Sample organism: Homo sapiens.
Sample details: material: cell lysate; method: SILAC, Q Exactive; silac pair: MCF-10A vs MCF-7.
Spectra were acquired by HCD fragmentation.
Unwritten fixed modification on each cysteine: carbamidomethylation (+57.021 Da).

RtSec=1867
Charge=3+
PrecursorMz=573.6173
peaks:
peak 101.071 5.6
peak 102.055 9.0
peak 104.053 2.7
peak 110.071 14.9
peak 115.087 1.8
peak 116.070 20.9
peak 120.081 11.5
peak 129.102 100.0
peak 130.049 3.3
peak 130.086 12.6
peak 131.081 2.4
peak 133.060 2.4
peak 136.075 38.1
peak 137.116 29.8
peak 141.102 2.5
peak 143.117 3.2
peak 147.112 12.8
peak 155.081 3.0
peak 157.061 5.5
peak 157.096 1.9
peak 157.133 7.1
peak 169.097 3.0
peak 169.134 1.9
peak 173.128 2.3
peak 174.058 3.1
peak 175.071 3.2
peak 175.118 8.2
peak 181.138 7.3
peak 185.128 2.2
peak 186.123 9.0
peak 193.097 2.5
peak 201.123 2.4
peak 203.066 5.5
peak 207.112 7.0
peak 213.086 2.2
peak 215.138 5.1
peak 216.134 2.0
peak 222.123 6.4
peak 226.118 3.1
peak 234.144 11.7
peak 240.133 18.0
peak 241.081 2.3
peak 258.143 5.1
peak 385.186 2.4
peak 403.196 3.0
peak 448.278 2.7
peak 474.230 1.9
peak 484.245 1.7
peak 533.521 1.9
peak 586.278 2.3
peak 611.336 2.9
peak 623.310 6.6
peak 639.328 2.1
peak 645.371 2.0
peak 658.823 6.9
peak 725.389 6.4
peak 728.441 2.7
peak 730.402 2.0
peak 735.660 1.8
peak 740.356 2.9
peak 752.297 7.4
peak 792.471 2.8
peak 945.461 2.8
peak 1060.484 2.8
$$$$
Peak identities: 147.11 is y1 +K; 234.14 is y2 +S; 448.28 is y4 +TL; 611.34 is y5 +Y; 725.39 is y6 +N; 945.46 is y8 +GY; 1060.48 is y9 +D; 623.31 is y11(2+) +GK; 658.82 is y12(2+) +A; 740.36 is y13(2+) +Y; 240.13 is b2 +[Gln->pyro-Glu]-QK; 403.20 is b3 +Y; 474.23 is b4 +A; 129.10 is y1-18; 130.09 is y1-17; 216.13 is y2-18; 586.28 is y10-17(2+); 222.12 is b2-18; 385.19 is b3-18; 193.10 is b3-18(2+); 101.07 is Q immonium; 136.08 is Y immonium
Assignment: [Gln->pyro-Glu]-QKYAGKDGYNYTLSK
Reliability: 0.99
Close rivals: n/a
PTMs: cyclisation to pyroglutamate on the N-terminus
Molecular formula: C78H115N19O25
Calculated monoisotopic mass: 1717.8312 Da
Precursor mass error: -0.6 ppm
Matched intensity: 54%
Backbone bonds with an ion: 10 of 14